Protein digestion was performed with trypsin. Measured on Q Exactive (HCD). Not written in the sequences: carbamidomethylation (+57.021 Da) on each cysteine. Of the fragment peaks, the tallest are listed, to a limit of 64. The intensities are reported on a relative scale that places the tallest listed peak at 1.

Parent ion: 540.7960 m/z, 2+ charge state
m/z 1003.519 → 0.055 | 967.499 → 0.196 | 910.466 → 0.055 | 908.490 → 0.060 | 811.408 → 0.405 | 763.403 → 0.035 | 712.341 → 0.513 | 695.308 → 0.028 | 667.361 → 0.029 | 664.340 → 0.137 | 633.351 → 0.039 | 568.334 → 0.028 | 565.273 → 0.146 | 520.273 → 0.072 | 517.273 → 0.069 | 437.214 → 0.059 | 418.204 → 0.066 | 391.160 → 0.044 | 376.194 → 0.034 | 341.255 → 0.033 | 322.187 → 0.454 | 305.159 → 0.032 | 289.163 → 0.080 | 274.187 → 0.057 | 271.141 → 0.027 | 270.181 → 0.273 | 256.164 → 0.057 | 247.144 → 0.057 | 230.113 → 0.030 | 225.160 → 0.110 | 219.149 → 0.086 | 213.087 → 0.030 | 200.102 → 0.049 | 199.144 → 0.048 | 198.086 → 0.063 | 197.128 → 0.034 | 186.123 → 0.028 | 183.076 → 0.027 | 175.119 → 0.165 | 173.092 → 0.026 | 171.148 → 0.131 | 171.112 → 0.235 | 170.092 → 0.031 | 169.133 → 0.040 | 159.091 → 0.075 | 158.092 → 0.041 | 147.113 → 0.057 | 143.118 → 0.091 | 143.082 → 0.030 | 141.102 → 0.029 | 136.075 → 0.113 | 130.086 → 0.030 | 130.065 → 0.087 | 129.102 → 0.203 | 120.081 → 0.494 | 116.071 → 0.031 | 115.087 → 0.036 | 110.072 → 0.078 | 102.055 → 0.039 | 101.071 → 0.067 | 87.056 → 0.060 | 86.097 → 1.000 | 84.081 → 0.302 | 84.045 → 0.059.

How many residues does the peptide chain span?
9 residues in total.

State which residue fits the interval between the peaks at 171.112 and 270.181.
The residue mass of valine (V) is 99.068, which matches the gap of 99.069.

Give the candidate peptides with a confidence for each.
  LGVVFQDFR (confidence 0.95)

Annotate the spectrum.
175.119: y(1)
322.187: y(2)
437.214: y(3)
565.273: y(4)
712.341: y(5)
811.408: y(6)
967.499: y(8)
171.112: b(2)
270.181: b(3)
158.092: y(1)-NH3
305.159: y(2)-NH3
695.308: y(5)-NH3
143.118: a(2)
171.148: int. VV-CO
199.144: int. VV
219.149: int. VF-CO
247.144: int. VF
256.164: int. GVV
391.160: int. FQD
84.045: imm Q-NH3
86.097: imm L/I
101.071: imm Q
120.081: imm F

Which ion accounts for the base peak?
The signal at m/z 86.097 corresponds to imm L/I, namely the immonium ion of leucine or isoleucine.